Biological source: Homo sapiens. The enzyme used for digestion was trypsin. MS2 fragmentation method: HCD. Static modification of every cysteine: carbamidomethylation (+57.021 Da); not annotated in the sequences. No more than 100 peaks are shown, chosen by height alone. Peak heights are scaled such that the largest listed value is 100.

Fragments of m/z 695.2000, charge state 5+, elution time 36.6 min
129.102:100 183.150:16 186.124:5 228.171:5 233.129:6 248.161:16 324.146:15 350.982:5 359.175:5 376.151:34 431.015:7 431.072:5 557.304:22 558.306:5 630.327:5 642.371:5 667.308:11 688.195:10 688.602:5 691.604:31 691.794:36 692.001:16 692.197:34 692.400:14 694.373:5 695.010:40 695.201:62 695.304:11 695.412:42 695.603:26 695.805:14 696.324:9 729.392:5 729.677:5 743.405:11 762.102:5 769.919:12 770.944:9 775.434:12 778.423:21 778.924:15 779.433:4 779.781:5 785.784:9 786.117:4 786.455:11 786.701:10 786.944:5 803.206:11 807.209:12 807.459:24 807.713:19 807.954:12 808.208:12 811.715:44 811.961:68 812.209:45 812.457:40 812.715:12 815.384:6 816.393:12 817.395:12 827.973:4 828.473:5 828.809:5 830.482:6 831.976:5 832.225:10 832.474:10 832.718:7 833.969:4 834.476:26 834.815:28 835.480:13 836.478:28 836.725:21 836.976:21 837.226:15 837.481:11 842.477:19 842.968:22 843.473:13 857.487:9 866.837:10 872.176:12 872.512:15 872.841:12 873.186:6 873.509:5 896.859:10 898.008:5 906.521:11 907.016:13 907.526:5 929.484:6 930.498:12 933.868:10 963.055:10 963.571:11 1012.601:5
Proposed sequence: KVTGANTGKIFAMKVLKKAMIVRNAKDTAHTK selected as M+1
Estimated confidence: fairly high
Mods: none; Calculated monoisotopic mass: 3469.9742 Da; Bond coverage: 12 of 31; Neutral mass: 3470.964 Da (M+1 peak); Stretches of unproven order: K1-V2, T3-T7, F11-K14, A19-D27, T28-H30, T31-K32
Labelled peaks: 248.161 [y2+], 557.304 [y5+], 778.423 [y14++], 842.477 [y15++], 906.521 [y16++], 963.055 [y17++], 642.371 [y17+++], 1012.601 [y18++], 834.476 [y22+++], 872.176 [y23+++], 933.868 [y25+++], 228.171 [b2+], 729.392 [b8+], 857.487 [b9+], 830.482 [b16++], 129.102 [y1-H2O+], 769.919 [y14-NH3++], 833.969 [y15-NH3++], 898.008 [y16-NH3++], 691.604 [parent-NH3^5], 558.306 [y5+ iso1], 778.924 [y14++ iso1], 834.815 [y22+++ iso1], 872.512 [y23+++ iso1], 872.841 [y23+++ iso2], 907.016 [y16++ iso1]